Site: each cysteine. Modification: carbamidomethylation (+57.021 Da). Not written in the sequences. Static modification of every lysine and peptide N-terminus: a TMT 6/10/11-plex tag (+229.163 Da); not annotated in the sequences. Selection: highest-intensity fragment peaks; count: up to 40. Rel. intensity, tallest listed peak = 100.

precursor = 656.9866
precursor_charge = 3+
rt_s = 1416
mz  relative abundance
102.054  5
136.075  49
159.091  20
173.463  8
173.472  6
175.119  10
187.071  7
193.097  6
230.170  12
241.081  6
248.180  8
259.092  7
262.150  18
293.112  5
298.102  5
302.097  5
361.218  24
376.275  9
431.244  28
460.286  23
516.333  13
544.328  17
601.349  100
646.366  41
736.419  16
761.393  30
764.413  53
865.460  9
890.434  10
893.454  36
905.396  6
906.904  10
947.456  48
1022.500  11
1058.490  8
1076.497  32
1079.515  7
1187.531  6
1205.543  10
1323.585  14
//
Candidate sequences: {"SNIGYEEGEDWVVSR": 0.99}
Mods: only the fixed ones
Formula: C83[13C]4H130N21[15N]O30
Mass error: -2.4 ppm
Intensity explained: 92%
Source protein: cystathionine gamma-synthase (CTHT_0048260, G0SAY7)
Location: 27-41
Precursor neutral mass: 1967.938 Da
Ions assigned: imm. E 102.054, imm. Y 136.075, imm. W 159.091, y1 175.119, int EG 187.071, intact tag 230.170, int EE-H2O 241.081, int EE 259.092, y2 262.150, int YE 293.112, int GED 302.097, y3 361.218, b2 431.244, y4 460.286, a3 516.333, b3 544.328, b4 601.349, y5 646.366, a5 736.419, y6 761.393, b5 764.413, a6 865.460, y7 890.434, b6 893.454, y8 947.456, b7 1022.500, y9-H2O 1058.490, y9 1076.497, b8 1079.515, y10-H2O 1187.531, y10 1205.543, b10 1323.585

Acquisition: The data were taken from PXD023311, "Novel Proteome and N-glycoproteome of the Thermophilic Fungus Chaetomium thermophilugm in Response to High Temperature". Source organism: Thermochaetoides thermophila. Conditions of this sample: strain: CGMCC 3.17990; material: mycelium; medium: CCM medium; time: 3 days growth; temperature: 30, 50 and 55 °C mixed in one TMT set; fraction: 3. The enzyme used for digestion was trypsin. Instrument and fragmentation method: Q Exactive Plus, HCD.